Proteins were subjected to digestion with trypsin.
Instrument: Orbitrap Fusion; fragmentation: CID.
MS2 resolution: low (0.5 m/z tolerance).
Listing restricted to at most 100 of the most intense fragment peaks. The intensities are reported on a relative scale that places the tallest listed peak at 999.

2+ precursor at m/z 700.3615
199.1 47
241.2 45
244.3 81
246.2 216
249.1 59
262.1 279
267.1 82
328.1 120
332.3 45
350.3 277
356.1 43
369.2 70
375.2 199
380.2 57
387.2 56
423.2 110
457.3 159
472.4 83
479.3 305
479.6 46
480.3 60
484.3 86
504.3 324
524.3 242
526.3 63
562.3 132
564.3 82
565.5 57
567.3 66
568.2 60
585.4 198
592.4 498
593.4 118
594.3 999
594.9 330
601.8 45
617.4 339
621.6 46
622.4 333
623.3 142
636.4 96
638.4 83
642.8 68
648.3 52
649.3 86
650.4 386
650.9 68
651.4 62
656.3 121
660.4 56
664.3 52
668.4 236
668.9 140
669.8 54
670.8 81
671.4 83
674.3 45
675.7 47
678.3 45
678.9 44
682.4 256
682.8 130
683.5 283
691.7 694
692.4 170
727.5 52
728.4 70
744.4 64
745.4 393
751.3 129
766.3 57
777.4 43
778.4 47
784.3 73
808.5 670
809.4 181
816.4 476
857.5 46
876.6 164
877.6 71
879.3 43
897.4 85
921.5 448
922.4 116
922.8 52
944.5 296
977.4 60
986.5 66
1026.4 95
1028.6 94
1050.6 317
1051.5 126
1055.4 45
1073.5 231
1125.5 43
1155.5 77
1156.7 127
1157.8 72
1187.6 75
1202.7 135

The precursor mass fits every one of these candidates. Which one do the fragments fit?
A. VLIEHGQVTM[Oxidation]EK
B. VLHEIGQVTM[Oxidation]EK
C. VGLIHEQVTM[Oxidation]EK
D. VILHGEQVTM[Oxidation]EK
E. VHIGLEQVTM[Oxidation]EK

Choice B (VLHEIGQVTM[Oxidation]EK). b and y ions matched: 14 for A, 18 for B, 12 for C, 12 for D and 12 for E.

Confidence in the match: secure
Annotation:
b3-H2O	332.3
b3	350.3
y3	423.2
b4	479.3
y4	524.3
a5	564.3
b5	592.4
b5 M+1	593.4
y10^2	594.3
y5	623.3
b6	649.3
y11^2	650.9
parent-H2O^2	691.7
y6	751.3
b7	777.4
y7	808.5
y7 M+1	809.4
b8	876.6
b8 M+1	877.6
y8	921.5
y8 M+1	922.4
y9	1050.6
y9 M+1	1051.5
y10	1187.6